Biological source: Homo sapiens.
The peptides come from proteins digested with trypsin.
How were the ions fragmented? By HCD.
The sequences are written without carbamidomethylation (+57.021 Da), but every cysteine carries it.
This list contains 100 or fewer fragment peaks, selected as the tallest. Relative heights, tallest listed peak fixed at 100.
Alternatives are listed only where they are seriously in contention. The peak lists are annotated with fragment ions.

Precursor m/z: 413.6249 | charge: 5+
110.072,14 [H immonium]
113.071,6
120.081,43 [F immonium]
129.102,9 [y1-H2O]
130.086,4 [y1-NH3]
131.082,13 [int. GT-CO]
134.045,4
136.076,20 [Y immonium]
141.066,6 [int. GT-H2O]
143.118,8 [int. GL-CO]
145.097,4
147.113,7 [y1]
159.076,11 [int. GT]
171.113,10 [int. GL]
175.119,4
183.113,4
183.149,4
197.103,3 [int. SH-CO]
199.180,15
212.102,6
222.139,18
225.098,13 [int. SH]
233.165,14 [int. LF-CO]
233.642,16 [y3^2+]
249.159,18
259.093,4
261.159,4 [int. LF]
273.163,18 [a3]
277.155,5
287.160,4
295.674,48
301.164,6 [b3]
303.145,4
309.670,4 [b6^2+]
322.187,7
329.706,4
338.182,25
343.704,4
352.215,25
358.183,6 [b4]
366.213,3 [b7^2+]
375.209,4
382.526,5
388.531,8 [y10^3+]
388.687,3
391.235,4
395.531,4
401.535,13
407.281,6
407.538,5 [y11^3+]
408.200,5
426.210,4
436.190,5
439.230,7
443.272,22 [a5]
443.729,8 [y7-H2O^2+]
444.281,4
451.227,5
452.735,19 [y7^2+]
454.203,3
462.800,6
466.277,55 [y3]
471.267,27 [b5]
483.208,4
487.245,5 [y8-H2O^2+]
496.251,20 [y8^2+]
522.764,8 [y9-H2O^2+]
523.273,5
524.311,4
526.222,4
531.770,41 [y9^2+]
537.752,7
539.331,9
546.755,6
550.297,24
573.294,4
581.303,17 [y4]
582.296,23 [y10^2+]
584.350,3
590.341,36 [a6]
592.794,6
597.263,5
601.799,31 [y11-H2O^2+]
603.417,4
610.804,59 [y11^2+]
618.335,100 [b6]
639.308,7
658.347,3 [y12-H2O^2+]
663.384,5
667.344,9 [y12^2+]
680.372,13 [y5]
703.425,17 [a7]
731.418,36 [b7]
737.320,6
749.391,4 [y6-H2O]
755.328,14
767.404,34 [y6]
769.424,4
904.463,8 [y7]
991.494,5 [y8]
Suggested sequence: GSRGLFILGTASHSVDYRK
Conf.: 99%
Other candidates: n/a
Calculated mass: 2063.0912 Da
Error: -1.5 ppm
Taxon: Homo sapiens
Precursor neutral mass: 2063.088 Da
Order not shown by the fragments: G1-R3, Y17-R18